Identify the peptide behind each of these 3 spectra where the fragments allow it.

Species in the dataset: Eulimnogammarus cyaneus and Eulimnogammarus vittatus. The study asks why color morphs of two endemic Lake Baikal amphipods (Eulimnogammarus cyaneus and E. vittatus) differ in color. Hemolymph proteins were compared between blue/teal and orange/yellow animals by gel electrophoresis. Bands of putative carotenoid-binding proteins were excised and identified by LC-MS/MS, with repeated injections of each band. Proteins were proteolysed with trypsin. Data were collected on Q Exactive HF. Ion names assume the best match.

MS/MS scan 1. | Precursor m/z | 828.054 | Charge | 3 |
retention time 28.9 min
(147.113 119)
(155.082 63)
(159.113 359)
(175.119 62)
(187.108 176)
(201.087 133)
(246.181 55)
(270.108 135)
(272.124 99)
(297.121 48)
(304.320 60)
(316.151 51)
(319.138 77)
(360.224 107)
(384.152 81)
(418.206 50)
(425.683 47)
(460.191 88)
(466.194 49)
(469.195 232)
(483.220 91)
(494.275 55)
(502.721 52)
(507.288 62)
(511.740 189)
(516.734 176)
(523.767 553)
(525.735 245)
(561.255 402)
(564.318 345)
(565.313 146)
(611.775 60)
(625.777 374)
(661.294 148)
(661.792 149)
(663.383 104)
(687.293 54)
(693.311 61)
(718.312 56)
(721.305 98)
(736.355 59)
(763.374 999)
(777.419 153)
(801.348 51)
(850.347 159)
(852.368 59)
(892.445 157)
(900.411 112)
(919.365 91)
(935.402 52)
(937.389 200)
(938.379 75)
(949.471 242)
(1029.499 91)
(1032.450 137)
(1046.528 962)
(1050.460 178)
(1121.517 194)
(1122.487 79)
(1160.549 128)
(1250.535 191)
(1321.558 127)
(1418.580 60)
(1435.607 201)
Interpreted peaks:
147.113 → y1
246.181 → y2
360.224 → y3
507.288 → y4
564.318 → y5
663.383 → y6
777.419 → y7
892.445 → y8
949.471 → y9
1046.528 → y10
523.767 → y10^2
1160.549 → y11
187.108 → b2
316.151 → b3
721.305 → b6
850.347 → b7
425.683 → b7^2
937.389 → b8
469.195 → b8^2
1050.460 → b9
525.735 → b9^2
1121.517 → b10
561.255 → b10^2
1250.535 → b11
625.777 → b11^2
661.294 → b12^2
1435.607 → b13
718.312 → b13^2
1029.499 → y10-NH3
919.365 → b8-H2O
460.191 → b8-H2O^2
1032.450 → b9-H2O
516.734 → b9-H2O^2
1418.580 → b13-NH3
159.113 → a2
693.311 → a6
155.082 → internal PG
201.087 → internal AE
270.108 → internal PGD
272.124 → internal AEA
319.138 → internal GFN
384.152 → internal NPGD
418.206 → internal NVGF
483.220 → internal PGDNV
661.792 → b12^2 isotope
Assignment: SVEMHHESLAEANPGDNVGFNVK with an M+1 precursor
Estimated confidence: 99%
Measured neutral mass: 2481.140 Da (M+1 peak); Order not shown by the fragments: S1-V2, M4-H6

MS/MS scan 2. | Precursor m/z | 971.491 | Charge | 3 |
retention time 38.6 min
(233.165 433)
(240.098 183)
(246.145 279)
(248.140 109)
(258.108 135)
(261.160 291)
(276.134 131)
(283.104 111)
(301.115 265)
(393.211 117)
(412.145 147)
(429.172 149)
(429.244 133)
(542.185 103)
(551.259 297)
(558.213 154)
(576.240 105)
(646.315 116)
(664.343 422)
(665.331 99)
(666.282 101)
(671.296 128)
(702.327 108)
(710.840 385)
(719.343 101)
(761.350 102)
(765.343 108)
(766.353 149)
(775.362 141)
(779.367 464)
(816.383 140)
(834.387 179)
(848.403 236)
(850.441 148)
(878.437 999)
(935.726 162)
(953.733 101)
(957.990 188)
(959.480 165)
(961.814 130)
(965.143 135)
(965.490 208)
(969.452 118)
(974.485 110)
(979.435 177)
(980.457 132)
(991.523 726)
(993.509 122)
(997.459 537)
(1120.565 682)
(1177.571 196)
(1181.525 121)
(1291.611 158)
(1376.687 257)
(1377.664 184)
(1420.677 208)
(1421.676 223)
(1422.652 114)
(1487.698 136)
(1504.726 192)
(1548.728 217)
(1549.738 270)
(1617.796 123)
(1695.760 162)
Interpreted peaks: no assignments
Assignment: unidentified
Measured neutral mass: 2911.451 Da

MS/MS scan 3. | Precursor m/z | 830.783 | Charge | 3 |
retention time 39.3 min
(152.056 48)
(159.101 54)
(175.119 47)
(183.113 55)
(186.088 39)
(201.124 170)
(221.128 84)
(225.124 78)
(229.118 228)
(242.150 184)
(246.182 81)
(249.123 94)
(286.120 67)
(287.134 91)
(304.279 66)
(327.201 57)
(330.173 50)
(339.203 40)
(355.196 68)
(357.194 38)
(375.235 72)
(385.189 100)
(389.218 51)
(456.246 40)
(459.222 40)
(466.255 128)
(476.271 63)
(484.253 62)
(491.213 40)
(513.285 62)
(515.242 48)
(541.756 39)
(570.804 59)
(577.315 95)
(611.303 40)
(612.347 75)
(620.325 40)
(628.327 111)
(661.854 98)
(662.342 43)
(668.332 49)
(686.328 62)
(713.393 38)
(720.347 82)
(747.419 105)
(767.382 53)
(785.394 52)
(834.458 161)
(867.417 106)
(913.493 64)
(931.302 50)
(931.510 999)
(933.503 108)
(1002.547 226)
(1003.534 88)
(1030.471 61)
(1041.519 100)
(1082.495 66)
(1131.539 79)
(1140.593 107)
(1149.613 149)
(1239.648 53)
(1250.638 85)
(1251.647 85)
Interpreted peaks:
246.182 → y2
476.271 → y4
577.315 → y5
747.419 → y7
834.458 → y8
931.510 → y9
466.255 → y9^2
1002.547 → y10
1149.613 → y11
1250.638 → y12
229.118 → b2
515.242 → b5
628.327 → b6
1041.519 → b10
1140.593 → b11
570.804 → b11^2
1239.648 → b12
913.493 → y9-H2O
611.303 → b6-NH3
661.854 → b13-H2O^2
662.342 → b13-NH3^2
201.124 → a2
186.088 → internal GQ
221.128 → internal TF-CO
242.150 → internal QI
249.123 → internal TF
286.120 → internal PGM
287.134 → internal TGQ
355.196 → internal PSGL
385.189 → internal PGMV
456.246 → internal PSGLT
484.253 → internal PGMVV
1251.647 → y12 isotope
Assignment: VETGQIKPGMVVTFAPSGLTTEVK with an M+1 precursor
Estimated confidence: 99%
Measured neutral mass: 2489.327 Da (M+1 peak); Order not shown by the fragments: V1-E2, T3-Q5, K7-M10, G18-L19, T21-E22, V23-K24